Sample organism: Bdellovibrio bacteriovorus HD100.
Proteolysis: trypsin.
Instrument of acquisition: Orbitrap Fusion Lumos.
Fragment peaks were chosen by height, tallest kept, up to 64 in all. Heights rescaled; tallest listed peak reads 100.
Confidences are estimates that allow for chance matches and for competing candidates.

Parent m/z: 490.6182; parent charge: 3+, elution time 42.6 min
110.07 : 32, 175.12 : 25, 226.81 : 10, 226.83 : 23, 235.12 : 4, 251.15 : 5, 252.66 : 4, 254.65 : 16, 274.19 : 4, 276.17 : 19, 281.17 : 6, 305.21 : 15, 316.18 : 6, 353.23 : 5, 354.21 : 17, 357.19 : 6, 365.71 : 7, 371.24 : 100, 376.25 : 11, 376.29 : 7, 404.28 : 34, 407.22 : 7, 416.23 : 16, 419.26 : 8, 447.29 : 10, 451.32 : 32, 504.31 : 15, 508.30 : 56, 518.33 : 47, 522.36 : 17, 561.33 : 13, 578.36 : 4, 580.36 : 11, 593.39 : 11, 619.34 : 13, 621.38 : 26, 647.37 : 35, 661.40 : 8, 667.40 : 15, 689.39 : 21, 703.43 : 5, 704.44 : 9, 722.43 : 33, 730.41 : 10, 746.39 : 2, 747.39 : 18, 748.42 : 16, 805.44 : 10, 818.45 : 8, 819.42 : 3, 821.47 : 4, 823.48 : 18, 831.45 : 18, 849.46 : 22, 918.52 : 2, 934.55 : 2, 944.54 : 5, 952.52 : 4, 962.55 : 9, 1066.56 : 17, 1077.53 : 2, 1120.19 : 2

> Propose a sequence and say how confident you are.
(tmtpro)-VNETTLHPVR - 99%

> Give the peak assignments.
H immonium (110.07) | y1 (175.12) | int(HP) (235.12) | int(LH) (251.15) | y4++ (254.65) | y2 (274.19) | whole tag (305.21) | y3-H2O (353.23) | y3-NH3 (354.21) | y3 (371.24) | a1 (376.29) | b1 (404.28) | y4 (508.30) | b2 (518.33) | y5 (621.38) | b3 (647.37) | y6 (722.43) | b4-H2O (730.41) | b4 (748.42) | a5 (821.47) | y7 (823.48) | b5-H2O (831.45) | b5 (849.46) | a6 (934.55) | b6-H2O (944.54) | y8 (952.52) | b6 (962.55) | y9 (1066.56)